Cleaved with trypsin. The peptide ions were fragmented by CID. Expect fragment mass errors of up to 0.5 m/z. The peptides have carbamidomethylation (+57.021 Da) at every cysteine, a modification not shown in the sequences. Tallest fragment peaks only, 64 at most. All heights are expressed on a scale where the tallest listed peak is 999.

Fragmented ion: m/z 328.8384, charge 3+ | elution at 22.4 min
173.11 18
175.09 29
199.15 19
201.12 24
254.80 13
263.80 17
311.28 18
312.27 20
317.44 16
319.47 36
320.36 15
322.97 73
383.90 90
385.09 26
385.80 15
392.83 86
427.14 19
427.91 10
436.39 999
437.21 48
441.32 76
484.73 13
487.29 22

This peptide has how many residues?
8 amino acid residues.

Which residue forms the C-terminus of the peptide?
K (lysine).

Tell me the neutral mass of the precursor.
Result 983.493 Da; calc: (m/z − 1.00728) × 3.

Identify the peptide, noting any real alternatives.
ISEEELHK
Assignment confidence: 0.85
Runners-up: SIYHATHR [0.10]

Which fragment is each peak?
436.39  y7^2
383.90  y6-18^2
392.83  y6^2
322.97  p-18^3
201.12  b2
312.27  b3-18

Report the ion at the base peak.
The annotation at m/z 436.39 is y7^2, which stands for the last 7 residues (SEEELHK), charge 2+.

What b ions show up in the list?
b2.